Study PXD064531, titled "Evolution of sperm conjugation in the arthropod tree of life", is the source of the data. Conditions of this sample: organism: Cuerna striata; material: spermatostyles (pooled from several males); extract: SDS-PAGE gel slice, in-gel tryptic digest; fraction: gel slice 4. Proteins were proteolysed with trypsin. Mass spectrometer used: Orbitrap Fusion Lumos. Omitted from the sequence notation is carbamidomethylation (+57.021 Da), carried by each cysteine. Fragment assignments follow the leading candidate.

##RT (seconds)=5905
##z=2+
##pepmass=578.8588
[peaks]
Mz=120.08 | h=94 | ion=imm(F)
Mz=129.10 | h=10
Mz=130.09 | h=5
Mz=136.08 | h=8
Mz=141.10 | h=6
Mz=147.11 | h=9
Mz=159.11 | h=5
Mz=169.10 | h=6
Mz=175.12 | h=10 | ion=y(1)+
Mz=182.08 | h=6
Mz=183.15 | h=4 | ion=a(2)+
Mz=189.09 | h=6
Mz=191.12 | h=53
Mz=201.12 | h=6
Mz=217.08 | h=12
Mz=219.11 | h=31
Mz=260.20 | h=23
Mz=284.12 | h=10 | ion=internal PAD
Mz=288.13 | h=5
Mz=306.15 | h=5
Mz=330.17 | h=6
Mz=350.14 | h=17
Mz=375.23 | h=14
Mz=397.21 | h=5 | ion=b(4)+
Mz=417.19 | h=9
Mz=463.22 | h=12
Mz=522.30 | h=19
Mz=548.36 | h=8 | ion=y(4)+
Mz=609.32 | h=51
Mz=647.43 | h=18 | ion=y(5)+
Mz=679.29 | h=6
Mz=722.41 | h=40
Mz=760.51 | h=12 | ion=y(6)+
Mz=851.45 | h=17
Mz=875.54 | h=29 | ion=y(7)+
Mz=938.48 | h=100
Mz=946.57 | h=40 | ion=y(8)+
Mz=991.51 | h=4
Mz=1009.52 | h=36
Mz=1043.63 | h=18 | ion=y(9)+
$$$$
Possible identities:
1. IPADIVFIIR (confident, 99%)
Mods: none
Precursor error: +1.3 ppm
Intensity explained: 32%
Bond coverage: 7 of 9
Precursor neutral mass: 1155.703 Da
Residues the ladder does not order: F7-I9
Probable second peptide in the scan: FASEISFDLK (2+, m/z 578.80): y(1)+ 147.11, b(2)+ 219.11, y(2)+ 260.20, b(3)+ 306.15, y(3)+ 375.23, y(5)+ 609.32, y(6)+ 722.41, y(7)+ 851.45, y(8)+ 938.48, y(9)+ 1009.52